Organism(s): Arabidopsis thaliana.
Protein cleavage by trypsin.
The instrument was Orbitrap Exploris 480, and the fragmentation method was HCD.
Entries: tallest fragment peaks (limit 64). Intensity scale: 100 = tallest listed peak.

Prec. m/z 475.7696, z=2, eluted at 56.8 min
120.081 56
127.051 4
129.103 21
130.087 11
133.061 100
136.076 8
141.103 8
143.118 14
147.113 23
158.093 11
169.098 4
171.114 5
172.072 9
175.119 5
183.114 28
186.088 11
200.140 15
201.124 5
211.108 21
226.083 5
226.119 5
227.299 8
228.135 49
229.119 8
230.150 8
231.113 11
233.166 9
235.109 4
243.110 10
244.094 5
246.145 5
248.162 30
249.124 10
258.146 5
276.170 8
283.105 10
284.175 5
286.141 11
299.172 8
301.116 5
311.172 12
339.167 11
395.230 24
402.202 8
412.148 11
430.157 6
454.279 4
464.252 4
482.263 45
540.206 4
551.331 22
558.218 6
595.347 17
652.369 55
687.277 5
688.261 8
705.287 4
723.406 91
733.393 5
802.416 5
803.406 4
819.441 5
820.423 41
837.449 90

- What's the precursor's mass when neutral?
  The neutral mass is 949.525 Da, from (m/z − 1.00728) × 2.

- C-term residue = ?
  Lysine, symbol K.

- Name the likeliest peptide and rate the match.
  INAGLSFTK [almost certain, 99%]

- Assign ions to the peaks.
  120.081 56 immonium F
127.051 4 unassigned
129.103 21 y(1)-H2O
130.087 11 y(1)-NH3
133.061 100 unassigned
136.076 8 unassigned
141.103 8 unassigned
143.118 14 GL-CO internal
147.113 23 y(1)
158.093 11 NA-CO internal
169.098 4 unassigned
171.114 5 GL internal
172.072 9 unassigned
175.119 5 unassigned
183.114 28 LS-H2O internal
186.088 11 NA internal
200.140 15 a(2)
201.124 5 LS internal
211.108 21 b(2)-NH3
226.083 5 unassigned
226.119 5 unassigned
227.299 8 unassigned
228.135 49 b(2)
229.119 8 unassigned
230.150 8 y(2)-H2O
231.113 11 FT-H2O internal
233.166 9 unassigned
235.109 4 SF internal
243.110 10 NAG internal
244.094 5 unassigned
246.145 5 unassigned
248.162 30 y(2)
249.124 10 FT internal
258.146 5 GLS internal
276.170 8 unassigned
283.105 10 unassigned
284.175 5 unassigned
286.141 11 unassigned
299.172 8 b(3)
301.116 5 unassigned
311.172 12 unassigned
339.167 11 b(4)-NH3
395.230 24 y(3)
402.202 8 unassigned
412.148 11 unassigned
430.157 6 unassigned
454.279 4 unassigned
464.252 4 y(4)-H2O
482.263 45 y(4)
540.206 4 unassigned
551.331 22 unassigned
558.218 6 unassigned
595.347 17 y(5)
652.369 55 y(6)
687.277 5 unassigned
688.261 8 unassigned
705.287 4 unassigned
723.406 91 y(7)
733.393 5 unassigned
802.416 5 unassigned
803.406 4 unassigned
819.441 5 y(8)-H2O
820.423 41 y(8)-NH3
837.449 90 y(8)

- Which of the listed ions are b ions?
  b2 and b3.

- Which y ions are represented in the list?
  y1, y2, y3, y4, y5, y6, y7 and y8.